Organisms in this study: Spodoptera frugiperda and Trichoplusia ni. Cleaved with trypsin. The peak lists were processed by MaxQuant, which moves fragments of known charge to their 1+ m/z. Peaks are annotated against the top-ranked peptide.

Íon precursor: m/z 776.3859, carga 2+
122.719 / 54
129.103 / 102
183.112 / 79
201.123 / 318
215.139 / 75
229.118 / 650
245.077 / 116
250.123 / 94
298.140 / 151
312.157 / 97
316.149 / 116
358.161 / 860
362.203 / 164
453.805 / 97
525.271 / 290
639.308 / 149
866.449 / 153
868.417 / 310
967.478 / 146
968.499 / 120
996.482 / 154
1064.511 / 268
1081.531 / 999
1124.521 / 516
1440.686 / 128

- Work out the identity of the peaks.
  m/z 362.20: y3+ +SQK
m/z 525.27: y4+ +Y
m/z 639.31: y5+ +N
m/z 866.45: y7+ +NL
m/z 967.48: y8+ +T
m/z 1081.53: y9+ +N
m/z 229.12: b2+ +LD
m/z 358.16: b3+ +E
m/z 129.10: y1-H2O+
m/z 1064.51: y9-NH3+
m/z 201.12: a2+
m/z 245.08: int DE

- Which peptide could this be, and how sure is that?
  LDEINTNLNYSQK (prob. 0.99)

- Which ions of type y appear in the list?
  y3, y4, y5, y7, y8 and y9.

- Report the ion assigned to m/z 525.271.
  What appears at m/z 525.271 is y4+, namely the last 4 residues (YSQK), charge 1+.

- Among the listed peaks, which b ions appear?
  b2 and b3.

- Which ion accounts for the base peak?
  Ion y9+ is the peak at m/z 1081.531: the last 9 residues (NTNLNYSQK), charge 1+.